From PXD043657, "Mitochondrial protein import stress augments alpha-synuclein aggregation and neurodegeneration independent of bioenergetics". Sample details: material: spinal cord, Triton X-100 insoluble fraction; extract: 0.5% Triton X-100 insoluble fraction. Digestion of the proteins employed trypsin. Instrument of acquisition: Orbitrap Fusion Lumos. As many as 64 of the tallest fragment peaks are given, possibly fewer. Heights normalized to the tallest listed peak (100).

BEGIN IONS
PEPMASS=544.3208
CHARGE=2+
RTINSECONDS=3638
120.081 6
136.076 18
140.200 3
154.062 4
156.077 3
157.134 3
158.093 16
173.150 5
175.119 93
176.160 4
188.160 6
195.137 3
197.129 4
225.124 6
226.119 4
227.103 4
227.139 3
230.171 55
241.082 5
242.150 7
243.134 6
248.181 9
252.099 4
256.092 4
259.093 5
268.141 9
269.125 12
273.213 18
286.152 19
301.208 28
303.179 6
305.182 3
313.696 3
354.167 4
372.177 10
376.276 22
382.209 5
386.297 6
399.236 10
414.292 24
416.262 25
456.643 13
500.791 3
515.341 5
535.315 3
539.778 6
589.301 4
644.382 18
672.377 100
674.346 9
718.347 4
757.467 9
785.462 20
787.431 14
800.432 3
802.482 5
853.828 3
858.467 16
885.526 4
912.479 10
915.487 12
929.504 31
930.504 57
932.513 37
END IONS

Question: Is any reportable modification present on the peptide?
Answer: Reportable modification: yes; a TMT 6/10/11-plex tag on the N-terminus.

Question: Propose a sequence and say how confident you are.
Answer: (+229.16)-ALEELQR
How sure: 0.90

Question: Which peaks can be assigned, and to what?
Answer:
158.093 → y1-NH3
175.119 → y1
225.124 → internal LE-H2O
230.171 → intact tag
241.082 → internal EE-H2O
242.150 → internal LQ
243.134 → internal LE
259.093 → internal EE
273.213 → a1
286.152 → y2-NH3
301.208 → b1
303.179 → y2
354.167 → internal LEE-H2O
372.177 → internal LEE
386.297 → a2
399.236 → y3-NH3
414.292 → b2
416.262 → y3
515.341 → a3
535.315 → prec-H2O²⁺
644.382 → a4
672.377 → b4
674.346 → y5
757.467 → a5
785.462 → b5
787.431 → y6

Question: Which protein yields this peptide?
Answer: Partner and localizer of BRCA2 (Palb2, Q3U0P1), residues 577 to 583; number of other genes with the same peptide: 3.

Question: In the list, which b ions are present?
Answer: b1, b2, b4 and b5.

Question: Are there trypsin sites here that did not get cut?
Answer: No missed cleavages.